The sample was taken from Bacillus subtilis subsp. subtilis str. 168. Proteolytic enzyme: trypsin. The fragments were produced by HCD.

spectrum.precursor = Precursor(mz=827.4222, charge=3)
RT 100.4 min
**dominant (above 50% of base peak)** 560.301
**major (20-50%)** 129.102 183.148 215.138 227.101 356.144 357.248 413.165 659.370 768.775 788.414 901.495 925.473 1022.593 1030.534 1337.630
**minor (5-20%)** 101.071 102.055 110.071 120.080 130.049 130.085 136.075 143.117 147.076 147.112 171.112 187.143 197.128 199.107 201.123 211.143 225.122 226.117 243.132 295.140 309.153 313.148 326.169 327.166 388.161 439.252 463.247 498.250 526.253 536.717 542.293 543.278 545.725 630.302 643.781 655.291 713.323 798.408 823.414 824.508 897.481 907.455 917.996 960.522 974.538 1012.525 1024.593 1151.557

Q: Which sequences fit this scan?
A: YSHPVEIVPEEGIEIEVPSQTK
Reliability: very strong
Close rivals: n/a

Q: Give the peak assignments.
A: Imm-Q = 101.071, Imm-E = 102.055, Imm-H = 110.071, y1-18 = 129.102, y1-17 = 130.085, Imm-Y = 136.075, internal GI-28 = 143.117, y1 = 147.112, internal GI = 171.112, internal PV = 197.128, internal PE-28 = 199.107, internal EI-28 = 215.138, internal EI-18 = 225.122, internal PE = 227.101, internal EI = 243.132, internal PSQ-18 = 295.140, internal PSQ = 313.148, internal PVE = 326.169, internal PEE = 356.144, b3 = 388.161, internal PEEG = 413.165, internal PVEI = 439.252, y4 = 463.247, y5-18 = 542.293, y5-17 = 543.278, y5 = 560.301, internal PEEGIE = 655.291, y6 = 659.370, b6 = 713.323, y7 = 788.414, a8 = 897.481, y8 = 901.495, b8-18 = 907.455, b8 = 925.473, y9-18 = 1012.525, y9 = 1030.534, b10 = 1151.557, b12 = 1337.630